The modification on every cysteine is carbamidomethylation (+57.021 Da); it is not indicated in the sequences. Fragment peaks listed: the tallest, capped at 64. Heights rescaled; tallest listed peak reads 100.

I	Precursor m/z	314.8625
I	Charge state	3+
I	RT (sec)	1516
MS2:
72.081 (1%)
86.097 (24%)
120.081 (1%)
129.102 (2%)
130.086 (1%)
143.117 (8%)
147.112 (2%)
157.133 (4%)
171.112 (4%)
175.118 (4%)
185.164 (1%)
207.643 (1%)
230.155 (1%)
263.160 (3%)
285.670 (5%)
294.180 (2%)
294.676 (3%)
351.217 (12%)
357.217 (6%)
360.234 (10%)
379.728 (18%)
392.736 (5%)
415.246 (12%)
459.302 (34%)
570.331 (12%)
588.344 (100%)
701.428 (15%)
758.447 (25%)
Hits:
1. LAGIRIDGK | leaning, 65%
2. IQLVRGEK | doubtful, 30%
Different peptides fit this precursor.
Observed mass: 941.566 Da
Fragment ions for the first candidate:
147.112	y1 +K
588.344	y5
294.676	y5^2+
701.428	y6 +I
351.217	y6^2+
758.447	y7 +G
379.728	y7^2+
415.246	y8^2+ +A
129.102	y1-H2O
130.086	y1-NH3
570.331	y5-H2O
285.670	y5-H2O^2+
157.133	a2
143.117	GI-CO internal
171.112	GI internal
86.097	L/I immonium

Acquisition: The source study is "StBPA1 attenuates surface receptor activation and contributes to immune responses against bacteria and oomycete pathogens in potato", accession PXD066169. Derived from Solanum tuberosum. Conditions of this sample: material: recombinant protein (GST-StBPA) in vitro kinase reaction; treatment: MBP-StBAK1 kinase domain. Protease: trypsin. The measurements were made on Q Exactive.